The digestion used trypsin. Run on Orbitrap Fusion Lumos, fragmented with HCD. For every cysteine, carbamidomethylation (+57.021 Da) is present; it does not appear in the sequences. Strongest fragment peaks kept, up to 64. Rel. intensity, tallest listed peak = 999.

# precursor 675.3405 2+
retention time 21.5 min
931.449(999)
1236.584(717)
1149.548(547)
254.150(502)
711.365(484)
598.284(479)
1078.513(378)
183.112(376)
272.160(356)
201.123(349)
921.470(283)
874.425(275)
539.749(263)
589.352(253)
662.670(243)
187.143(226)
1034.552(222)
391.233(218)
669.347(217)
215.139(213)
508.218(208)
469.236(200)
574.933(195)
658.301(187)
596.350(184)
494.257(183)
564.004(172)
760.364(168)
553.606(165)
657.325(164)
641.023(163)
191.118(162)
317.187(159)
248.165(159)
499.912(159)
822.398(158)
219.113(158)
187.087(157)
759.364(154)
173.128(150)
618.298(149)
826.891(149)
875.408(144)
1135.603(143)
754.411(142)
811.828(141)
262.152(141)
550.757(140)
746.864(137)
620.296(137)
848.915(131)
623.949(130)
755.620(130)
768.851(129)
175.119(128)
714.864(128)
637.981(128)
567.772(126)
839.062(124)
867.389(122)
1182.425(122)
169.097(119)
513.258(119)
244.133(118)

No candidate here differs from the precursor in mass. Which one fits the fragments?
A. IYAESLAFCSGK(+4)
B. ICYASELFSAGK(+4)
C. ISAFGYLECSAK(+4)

Choice C (ISAFGYLECSAK(+4)). Matched b and y ions per candidate: 1 for A, 2 for B and 10 for C.

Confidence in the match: very high, 99%
Marked peaks: 469.236 [y4] | 598.284 [y5 +E] | 711.365 [y6 +L] | 874.425 [y7 +Y] | 931.449 [y8 +G] | 1078.513 [y9 +F] | 1149.548 [y10 +A] | 1236.584 [y11 +S] | 201.123 [b2 +IS] | 272.160 [b3 +A] | 183.112 [b2-H2O] | 254.150 [b3-H2O] | 173.128 [a2] | 191.118 [int AF-CO] | 219.113 [int AF]